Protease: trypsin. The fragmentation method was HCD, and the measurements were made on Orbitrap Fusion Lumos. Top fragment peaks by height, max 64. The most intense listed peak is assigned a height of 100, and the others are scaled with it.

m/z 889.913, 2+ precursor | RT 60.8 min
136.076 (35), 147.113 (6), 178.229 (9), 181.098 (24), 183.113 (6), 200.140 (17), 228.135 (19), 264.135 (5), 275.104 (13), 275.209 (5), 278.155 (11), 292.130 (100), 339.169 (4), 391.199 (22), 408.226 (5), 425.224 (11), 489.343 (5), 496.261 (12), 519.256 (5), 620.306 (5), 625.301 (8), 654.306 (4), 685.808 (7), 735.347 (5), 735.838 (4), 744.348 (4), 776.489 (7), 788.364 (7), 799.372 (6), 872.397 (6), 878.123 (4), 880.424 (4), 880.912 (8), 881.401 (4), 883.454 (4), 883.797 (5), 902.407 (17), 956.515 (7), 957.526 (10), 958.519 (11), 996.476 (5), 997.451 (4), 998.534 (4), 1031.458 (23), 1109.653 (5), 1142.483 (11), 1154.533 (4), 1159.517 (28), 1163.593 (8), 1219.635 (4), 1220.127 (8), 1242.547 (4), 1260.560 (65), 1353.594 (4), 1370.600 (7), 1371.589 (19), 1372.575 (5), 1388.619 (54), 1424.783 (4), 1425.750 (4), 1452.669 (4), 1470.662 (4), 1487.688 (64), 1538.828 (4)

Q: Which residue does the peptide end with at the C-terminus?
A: It is lysine (K).

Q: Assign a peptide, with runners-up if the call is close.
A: YQVQTQENYEAFMK
Confidence: firm, 99%

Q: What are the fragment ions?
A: 136.076 immonium Y | 147.113 y1 | 200.140 int QV-CO | 228.135 int QV | 264.135 a2 | 275.104 b2-NH3 | 278.155 y2 | 292.130 b2 | 391.199 b3 | 425.224 y3 | 496.261 y4 | 519.256 b4 | 620.306 b5 | 625.301 y5 | 685.808 y11-H2O²⁺ | 735.347 y12-H2O²⁺ | 735.838 y12-NH3²⁺ | 744.348 y12²⁺ | 788.364 y6 | 799.372 y13-H2O²⁺ | 880.912 prec-H2O²⁺ | 881.401 prec-NH3²⁺ | 902.407 y7 | 1031.458 y8 | 1142.483 y9-NH3 | 1159.517 y9 | 1242.547 y10-H2O | 1260.560 y10 | 1370.600 y11-H2O | 1371.589 y11-NH3 | 1388.619 y11 | 1470.662 y12-NH3 | 1487.688 y12